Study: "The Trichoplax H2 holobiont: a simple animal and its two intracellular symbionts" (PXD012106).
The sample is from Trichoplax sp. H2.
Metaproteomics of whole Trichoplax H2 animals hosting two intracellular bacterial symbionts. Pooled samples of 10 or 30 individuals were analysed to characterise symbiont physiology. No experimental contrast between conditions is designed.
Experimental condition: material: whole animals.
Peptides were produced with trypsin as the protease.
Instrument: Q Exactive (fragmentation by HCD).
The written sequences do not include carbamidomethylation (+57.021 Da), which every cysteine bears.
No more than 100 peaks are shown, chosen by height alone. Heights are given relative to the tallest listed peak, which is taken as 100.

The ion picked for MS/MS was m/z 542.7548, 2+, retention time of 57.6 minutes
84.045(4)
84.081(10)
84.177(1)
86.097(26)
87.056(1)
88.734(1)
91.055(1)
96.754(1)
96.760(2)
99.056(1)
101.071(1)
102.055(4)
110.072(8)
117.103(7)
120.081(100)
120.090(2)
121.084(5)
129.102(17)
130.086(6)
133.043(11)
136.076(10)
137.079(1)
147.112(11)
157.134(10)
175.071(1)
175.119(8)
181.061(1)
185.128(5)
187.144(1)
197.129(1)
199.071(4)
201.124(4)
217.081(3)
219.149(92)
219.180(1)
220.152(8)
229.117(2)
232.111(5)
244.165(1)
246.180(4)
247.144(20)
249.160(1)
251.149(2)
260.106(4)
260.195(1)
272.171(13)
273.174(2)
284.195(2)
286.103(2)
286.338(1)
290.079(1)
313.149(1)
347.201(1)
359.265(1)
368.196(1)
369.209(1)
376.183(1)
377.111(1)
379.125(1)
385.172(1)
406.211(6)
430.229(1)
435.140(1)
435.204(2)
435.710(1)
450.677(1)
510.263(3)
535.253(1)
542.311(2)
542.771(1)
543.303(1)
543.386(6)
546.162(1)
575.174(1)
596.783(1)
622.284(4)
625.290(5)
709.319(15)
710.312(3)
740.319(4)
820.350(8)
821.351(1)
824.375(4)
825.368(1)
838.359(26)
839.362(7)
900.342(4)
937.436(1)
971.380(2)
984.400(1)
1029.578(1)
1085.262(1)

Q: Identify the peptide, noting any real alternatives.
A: FVESSECVK, 99%

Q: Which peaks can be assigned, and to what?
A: 84.045 imm(E-H2O), 84.081 imm(K-NH3), 102.055 imm(E), 120.081 imm(F), 121.084 imm(F) isotope, 129.102 y1-H2O+, 130.086 y1-NH3+, 133.043 imm(C(cam)), 147.112 y1+, 175.071 internal-SS, 199.071 internal-ES-H2O, 201.124 internal-VE-CO, 217.081 internal-ES, 219.149 a2+, 220.152 a2+ isotope, 229.117 internal-VE, 232.111 internal-CV-CO, 246.180 y2+, 247.144 b2+, 260.106 internal-CV, 290.079 internal-EC, 376.183 b3+, 377.111 internal-SEC, 406.211 y3+, 535.253 y4+, 622.284 y5+, 709.319 y6+, 820.350 y7-H2O+, 821.351 y7-H2O+ isotope, 838.359 y7+, 839.362 y7+ isotope

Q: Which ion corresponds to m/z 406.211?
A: m/z 406.211 is assigned as y3+, that is, the last 3 residues (CVK), charge 1+.

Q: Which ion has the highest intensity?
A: What appears at m/z 120.081 is imm(F), namely the immonium ion of phenylalanine.

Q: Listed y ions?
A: y1, y2, y3, y4, y5, y6 and y7.

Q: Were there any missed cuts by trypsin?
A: No site was missed.